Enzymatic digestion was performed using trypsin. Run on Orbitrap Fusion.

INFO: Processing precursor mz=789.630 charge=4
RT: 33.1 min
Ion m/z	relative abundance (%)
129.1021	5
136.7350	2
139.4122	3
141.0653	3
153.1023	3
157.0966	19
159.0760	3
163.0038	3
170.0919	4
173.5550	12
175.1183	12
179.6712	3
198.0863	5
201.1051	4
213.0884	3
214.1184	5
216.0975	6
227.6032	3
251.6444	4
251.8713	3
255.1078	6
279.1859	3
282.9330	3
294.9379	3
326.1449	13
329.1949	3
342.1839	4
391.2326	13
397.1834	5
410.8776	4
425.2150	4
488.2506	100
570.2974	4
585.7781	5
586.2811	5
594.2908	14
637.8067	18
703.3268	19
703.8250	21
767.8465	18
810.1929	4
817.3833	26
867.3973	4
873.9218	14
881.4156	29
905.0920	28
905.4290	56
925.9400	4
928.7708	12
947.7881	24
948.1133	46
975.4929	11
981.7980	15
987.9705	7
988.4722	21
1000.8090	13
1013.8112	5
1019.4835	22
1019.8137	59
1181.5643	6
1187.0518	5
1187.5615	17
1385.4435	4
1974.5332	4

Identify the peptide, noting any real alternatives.
VGGTGAAGGRPGNEPMLVEMSPDGSSLENGRR, confident

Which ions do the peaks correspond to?
* 175.1183 = y1+
* 251.6444 = y4++
* 975.4929 = y9+
* 488.2506 = y9++
* 594.2908 = y11++
* 637.8067 = y12++
* 703.3268 = y13++
* 767.8465 = y14++
* 817.3833 = y15++
* 873.9218 = y16++
* 987.9705 = y18++
* 881.4156 = y25+++
* 905.0920 = y26+++
* 928.7708 = y27+++
* 947.7881 = y28+++
* 1019.4835 = y31+++
* 157.0966 = b2+
* 214.1184 = b3+
* 1181.5643 = b14+
* 585.7781 = y11-NH3++
* 425.2150 = b6-H2O+
* 129.1021 = a2+
* 141.0653 = int. GT-H2O
* 159.0760 = int. GT
* 198.0863 = int. GGT-H2O
* 213.0884 = int. PD
* 216.0975 = int. GGT
* 342.1839 = int. PML
* 570.2974 = int. PMLVE
* 586.2811 = y11-NH3++ iso1
* 703.8250 = y13++ iso1
* 905.4290 = y26+++ iso1
* 1019.8137 = y31+++ iso1

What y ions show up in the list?
y1, y4, y9, y11, y12, y13, y14, y15, y16, y18, y25, y26, y27, y28 and y31.

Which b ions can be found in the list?
b2, b3 and b14.

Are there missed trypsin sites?
After R31; 1 in total.